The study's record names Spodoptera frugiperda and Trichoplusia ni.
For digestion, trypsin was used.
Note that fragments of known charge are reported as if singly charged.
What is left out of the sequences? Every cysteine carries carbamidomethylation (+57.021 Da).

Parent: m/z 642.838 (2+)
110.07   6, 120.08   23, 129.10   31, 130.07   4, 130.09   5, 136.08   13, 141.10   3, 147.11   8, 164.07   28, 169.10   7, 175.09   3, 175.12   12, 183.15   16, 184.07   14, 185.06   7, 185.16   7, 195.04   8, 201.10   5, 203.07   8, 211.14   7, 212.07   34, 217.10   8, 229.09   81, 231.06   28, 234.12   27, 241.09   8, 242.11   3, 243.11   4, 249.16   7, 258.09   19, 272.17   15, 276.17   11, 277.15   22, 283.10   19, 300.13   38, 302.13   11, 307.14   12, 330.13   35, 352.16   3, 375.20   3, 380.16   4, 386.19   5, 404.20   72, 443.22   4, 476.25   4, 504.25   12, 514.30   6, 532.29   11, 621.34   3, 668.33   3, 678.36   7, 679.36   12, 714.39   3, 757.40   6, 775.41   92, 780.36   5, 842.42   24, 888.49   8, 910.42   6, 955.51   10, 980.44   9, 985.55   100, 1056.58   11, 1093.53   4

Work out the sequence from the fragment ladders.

The neutral mass calculated from the precursor m/z 642.838 and charge 2+ is 1283.661 Da.

In the y series, reading runs from the C-terminus and begins at water plus a proton (19.018):
y1 175.12: +156.10 = R
y2 272.17: +97.05 = P
y? 621.34: +349.17 = a gap of unknown composition
y? 678.36: +57.02 = G
y? 775.41: +97.05 = P
y? 888.49: +113.08 = L/I
y? 985.55: +97.06 = P
y? 1056.58: +71.03 = A
Going from the last y ion to the whole peptide (MH+): 228.09 = a gap, perhaps M + P, or N + N

For the b series, read from the N-terminus and start from a proton (1.007):
b2 229.09: +228.08 = a gap, perhaps M + P, or N + N
b3 300.13: +71.04 = A

Putting the steps together: {228.08}APLPG{349.17}PR. This is not a full sequence. I and L are not distinguished.

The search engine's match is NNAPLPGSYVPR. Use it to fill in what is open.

228.08 Da is NN, whose residues add up to 228.086.
349.17 Da is SYV, whose residues add up to 349.164.
Its calculated mass is 1283.662 Da, and the precursor gives 1283.661.

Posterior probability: 99%
Peak annotations: 136.08 (Imm-Y), 141.10 (int. AP-CO), 169.10 (int. AP), 175.12 (y1), 183.15 (int. PL-CO), 201.10 (a2), 211.14 (int. PL), 212.07 (b2-NH3), 229.09 (b2), 242.11 (int. PGS), 272.17 (y2), 283.10 (b3-NH3), 300.13 (b3), 380.16 (b4-NH3), 621.34 (y5), 678.36 (y6), 757.40 (y7-H2O), 775.41 (y7), 888.49 (y8), 985.55 (y9), 1056.58 (y10), 1093.53 (b11-NH3)